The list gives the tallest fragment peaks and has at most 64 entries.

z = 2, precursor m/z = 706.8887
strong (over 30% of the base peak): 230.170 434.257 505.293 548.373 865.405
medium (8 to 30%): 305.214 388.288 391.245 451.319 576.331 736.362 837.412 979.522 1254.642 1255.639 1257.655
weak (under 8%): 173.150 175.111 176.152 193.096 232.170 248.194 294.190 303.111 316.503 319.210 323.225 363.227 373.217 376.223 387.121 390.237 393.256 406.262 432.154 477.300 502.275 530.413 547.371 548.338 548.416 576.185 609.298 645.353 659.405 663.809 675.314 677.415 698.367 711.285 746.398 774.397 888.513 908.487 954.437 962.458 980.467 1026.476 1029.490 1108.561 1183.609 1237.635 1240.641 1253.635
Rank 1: (tmtpro)-EAAC(cam)EPK(tmtpro)
Confidence: confident
PTMs: a TMTpro tag on the N-terminus, carbamidomethylation on C4 and a TMTpro tag on K7; Theoretical neutral mass: 1411.7626 Da; Mass error: +0.1 ppm; Matched intensity: 62%; Backbone bonds with an ion: 6 of 6; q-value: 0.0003; Taxon: Homo sapiens; Observed mass: 1411.763 Da; Stretches of unproven order: none
Fragment matches: int. AAC(cam) = 303.111, tag ion = 305.214, a1 = 406.262, int. AAC(cam)E = 432.154, b1 = 434.257, y1 = 451.319, a2 = 477.300, b2 = 505.293, a3 = 548.338, y2 = 548.373, b3 = 576.331, y3-H2O = 659.405, y3 = 677.415, b4 = 736.362, a5 = 837.412, b5 = 865.405, y5 = 908.487, b6 = 962.458, y6 = 979.522

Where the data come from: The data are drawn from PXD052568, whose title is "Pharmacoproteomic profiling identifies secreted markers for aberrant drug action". Material from Homo sapiens was analysed. Secretome or cell samples prepared by SP3 with trypsin/LysC digestion, TMT or TMTpro labelling, and high-pH reversed-phase fractionation. Nano-LC C18 (50 cm) separation, data-dependent HCD on Q Exactive or Orbitrap Fusion Lumos. Conditions of this sample: strain: HepaRG. Protein digestion was performed with trypsin.